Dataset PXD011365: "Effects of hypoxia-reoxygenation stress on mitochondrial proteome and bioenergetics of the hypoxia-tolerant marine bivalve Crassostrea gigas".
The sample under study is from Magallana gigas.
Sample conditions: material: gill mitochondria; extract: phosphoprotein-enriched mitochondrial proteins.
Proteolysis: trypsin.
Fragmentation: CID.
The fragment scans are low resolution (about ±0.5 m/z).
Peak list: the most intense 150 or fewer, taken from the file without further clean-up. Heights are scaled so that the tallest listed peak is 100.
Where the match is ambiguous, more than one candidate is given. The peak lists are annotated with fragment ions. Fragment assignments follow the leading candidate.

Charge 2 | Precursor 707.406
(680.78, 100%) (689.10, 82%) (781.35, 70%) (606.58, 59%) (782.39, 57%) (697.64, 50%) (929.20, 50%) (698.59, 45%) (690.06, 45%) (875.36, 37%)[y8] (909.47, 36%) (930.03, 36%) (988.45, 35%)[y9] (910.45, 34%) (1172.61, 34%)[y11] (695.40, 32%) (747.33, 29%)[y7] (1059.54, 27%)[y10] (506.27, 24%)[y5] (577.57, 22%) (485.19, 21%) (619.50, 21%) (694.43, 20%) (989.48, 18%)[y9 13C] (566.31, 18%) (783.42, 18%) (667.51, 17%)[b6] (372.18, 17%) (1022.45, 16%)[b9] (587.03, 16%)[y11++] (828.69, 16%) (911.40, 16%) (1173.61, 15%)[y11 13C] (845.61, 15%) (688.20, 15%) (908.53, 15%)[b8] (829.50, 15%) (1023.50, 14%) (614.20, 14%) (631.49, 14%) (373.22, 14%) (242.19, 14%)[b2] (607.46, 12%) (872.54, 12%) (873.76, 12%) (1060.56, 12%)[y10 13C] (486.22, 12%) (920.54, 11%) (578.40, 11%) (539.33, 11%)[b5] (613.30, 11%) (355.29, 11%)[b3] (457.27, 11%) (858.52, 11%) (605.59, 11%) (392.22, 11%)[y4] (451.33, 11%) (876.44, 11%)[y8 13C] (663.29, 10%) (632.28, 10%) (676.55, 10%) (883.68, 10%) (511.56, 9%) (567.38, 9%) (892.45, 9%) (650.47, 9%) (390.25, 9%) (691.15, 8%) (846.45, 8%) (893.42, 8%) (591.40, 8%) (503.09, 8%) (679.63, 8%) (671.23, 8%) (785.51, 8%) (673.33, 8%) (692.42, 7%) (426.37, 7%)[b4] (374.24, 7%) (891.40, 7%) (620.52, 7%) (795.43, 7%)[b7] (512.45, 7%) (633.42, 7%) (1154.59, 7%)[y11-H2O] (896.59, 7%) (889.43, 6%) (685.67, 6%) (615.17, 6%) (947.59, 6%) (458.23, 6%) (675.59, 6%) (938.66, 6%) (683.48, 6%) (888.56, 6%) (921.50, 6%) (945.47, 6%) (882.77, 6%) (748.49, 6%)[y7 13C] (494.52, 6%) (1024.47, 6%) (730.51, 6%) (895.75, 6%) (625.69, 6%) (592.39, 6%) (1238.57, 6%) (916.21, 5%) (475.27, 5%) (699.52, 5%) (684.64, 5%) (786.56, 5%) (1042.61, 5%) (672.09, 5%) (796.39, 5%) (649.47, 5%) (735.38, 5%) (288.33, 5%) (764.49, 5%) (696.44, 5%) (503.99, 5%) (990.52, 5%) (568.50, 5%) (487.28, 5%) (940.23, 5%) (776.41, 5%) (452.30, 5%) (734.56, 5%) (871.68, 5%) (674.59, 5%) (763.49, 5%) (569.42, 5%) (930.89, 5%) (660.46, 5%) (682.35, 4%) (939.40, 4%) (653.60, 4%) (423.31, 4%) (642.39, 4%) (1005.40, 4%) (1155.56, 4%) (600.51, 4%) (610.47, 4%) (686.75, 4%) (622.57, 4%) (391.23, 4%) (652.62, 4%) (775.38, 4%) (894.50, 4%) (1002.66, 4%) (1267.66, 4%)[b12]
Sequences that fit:
#1 LQLALQQINSTGK - near certain, 99%
Mods: none
Theoretical neutral mass: 1412.7987 Da
Intensity explained: 19%
Bond coverage: 9 of 12
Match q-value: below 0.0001